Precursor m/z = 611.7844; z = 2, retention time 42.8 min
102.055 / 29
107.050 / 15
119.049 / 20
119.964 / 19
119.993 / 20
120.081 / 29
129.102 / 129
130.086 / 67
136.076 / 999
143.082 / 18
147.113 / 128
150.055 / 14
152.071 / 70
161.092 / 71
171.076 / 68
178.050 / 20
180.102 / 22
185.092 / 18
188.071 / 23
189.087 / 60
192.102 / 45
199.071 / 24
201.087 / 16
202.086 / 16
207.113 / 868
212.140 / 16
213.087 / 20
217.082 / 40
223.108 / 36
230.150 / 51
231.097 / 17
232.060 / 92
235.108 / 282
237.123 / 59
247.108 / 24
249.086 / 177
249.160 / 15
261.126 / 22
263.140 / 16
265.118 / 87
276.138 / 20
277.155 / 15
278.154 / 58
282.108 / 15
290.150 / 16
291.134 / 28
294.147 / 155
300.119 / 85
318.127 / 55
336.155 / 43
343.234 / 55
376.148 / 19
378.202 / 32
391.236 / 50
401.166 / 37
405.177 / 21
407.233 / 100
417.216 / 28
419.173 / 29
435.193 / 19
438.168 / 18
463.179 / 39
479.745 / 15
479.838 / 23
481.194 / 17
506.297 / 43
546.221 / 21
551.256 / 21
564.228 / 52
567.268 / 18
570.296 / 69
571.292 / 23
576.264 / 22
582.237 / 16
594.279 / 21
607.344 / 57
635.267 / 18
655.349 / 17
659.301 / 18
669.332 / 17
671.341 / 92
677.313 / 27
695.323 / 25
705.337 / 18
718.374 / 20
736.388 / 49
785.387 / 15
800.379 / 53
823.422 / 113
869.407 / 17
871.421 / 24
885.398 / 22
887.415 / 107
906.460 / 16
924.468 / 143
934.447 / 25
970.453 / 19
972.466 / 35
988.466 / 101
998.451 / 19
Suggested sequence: AYTSETYLM(+15.99)K - 0.99
Elemental formula: C54H83N11O19S
Monoisotopic mass: 1221.5587 Da
Precursor mass error: -3.7 ppm
Explained intensity: 75%
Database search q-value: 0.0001
Neutral mass: 1221.554 Da
Residues whose order the peaks leave open: none
Matched peaks: 102.055 = imm. E; 129.102 = y1-H2O; 130.086 = y1-NH3; 136.076 = imm. Y; 147.113 = y1; 161.092 = int TS-CO; 171.076 = int TS-H2O; 189.087 = int TS; 199.071 = int SE-H2O; 207.113 = a2; 213.087 = int ET-H2O; 217.082 = int SE; 230.150 = y2-CH4SO; 231.097 = int ET; 235.108 = b2; 237.123 = int YT-CO; 247.108 = int YT-H2O; 249.160 = int YL-CO; 261.126 = int LM(+15.99); 265.118 = int YT; 276.138 = y2-H2O; 277.155 = int YL; 294.147 = y2; 300.119 = int TSE-H2O; 318.127 = int TSE; 336.155 = b3; 343.234 = y3-CH4SO; 378.202 = int TYL; 405.177 = b4-H2O; 407.233 = y3; 481.194 = int YTSE; 506.297 = y4-CH4SO; 567.268 = y9-H2O++; 570.296 = y4; 576.264 = y9++; 607.344 = y5-CH4SO; 635.267 = b6-H2O; 671.341 = y5; 736.388 = y6-CH4SO; 800.379 = y6; 823.422 = y7-CH4SO; 869.407 = y7-H2O; 887.415 = y7; 924.468 = y8-CH4SO; 970.453 = y8-H2O; 988.466 = y8

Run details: The origin of the sample is Homo sapiens. The digesting enzyme was trypsin. For these measurements the instrument was Q Exactive and fragmentation was done by HCD.